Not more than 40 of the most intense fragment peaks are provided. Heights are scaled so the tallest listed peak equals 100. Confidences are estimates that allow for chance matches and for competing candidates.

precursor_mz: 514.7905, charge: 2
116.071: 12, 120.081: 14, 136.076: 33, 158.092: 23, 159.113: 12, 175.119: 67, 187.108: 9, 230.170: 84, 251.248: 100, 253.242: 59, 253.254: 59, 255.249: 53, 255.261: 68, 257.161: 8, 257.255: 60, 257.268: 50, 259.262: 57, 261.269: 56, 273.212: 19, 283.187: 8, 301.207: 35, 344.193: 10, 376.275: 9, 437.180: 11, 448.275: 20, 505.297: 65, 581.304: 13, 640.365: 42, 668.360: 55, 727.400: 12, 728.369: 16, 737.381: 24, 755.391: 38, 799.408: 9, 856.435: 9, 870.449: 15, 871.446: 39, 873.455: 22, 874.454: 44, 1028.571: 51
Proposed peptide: [+229.1629]-AFGYSVR
Conf.: 99%
Competing matches: none found
Modifications: a TMT 6/10/11-plex tag on the N-terminus
Formula: C45[13C]4H74N11[15N]O12
Backbone bonds with an ion: 6 of 6
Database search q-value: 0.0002
Protein: VOC domain-containing protein (KIW84_075951, A0A9D4VV01)
Location: 30-36
Species: Pisum sativum
Observed mass: 1027.566 Da
Peak annotations: 120.081: immonium F, 136.076: immonium Y, 158.092: y1-NH3, 175.119: y1, 230.170: whole tag, 257.161: y2-NH3, 273.212: a1, 301.207: b1, 344.193: y3-NH3, 448.275: b2, 505.297: b3, 581.304: y5, 640.365: a4, 668.360: b4, 727.400: a5, 728.369: y6, 737.381: b5-H2O, 755.391: b5, 1028.571: prec

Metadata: Origin (species): Lathyrus oleraceus subsp. oleraceus. Conditions of this sample: material: seed protein isolate. Digestion: trypsin. These spectra were measured on Q Exactive.